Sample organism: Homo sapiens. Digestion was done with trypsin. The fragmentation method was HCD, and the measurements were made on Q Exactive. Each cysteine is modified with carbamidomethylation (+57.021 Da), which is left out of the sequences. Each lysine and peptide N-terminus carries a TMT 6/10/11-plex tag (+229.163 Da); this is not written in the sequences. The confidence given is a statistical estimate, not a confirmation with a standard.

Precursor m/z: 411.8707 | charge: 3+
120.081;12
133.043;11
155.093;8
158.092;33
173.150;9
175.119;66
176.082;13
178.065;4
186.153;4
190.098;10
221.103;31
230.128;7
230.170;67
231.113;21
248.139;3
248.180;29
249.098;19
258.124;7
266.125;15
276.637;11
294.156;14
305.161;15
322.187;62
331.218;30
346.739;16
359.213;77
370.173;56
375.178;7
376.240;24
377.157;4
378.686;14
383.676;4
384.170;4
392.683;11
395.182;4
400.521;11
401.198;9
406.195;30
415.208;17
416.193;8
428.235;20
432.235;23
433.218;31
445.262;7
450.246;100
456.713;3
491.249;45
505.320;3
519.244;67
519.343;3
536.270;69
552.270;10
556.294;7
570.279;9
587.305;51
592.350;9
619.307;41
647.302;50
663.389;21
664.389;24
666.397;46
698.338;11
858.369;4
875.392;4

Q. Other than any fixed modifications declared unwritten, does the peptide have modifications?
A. No.

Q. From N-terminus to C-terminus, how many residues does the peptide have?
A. It contains 7 residues.

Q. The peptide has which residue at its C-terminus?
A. R, arginine.

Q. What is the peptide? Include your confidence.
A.
1) ECQHQFR (confident)

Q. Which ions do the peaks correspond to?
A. F immonium at 120.081, C(cam) immonium at 133.043, y1-NH3 at 158.092, y1 at 175.119, intact tag at 230.170, int. QH at 266.125, y4^2+ at 294.156, y2-NH3 at 305.161, y2 at 322.187, a1 at 331.218, b1 at 359.213, b4-H2O^2+ at 383.676, b4-NH3^2+ at 384.170, b4^2+ at 392.683, parent-NH3^3+ at 406.195, y3-H2O at 432.235, y3-NH3 at 433.218, y3 at 450.246, b5^2+ at 456.713, a2 at 491.249, b2 at 519.244, y4-NH3 at 570.279, y4 at 587.305, a3 at 619.307, b3 at 647.302, y5-NH3 at 698.338, y6-NH3 at 858.369, y6 at 875.392

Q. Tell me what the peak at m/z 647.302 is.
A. m/z 647.302, ion b3, the first 3 residues (ECQ), charge 1+.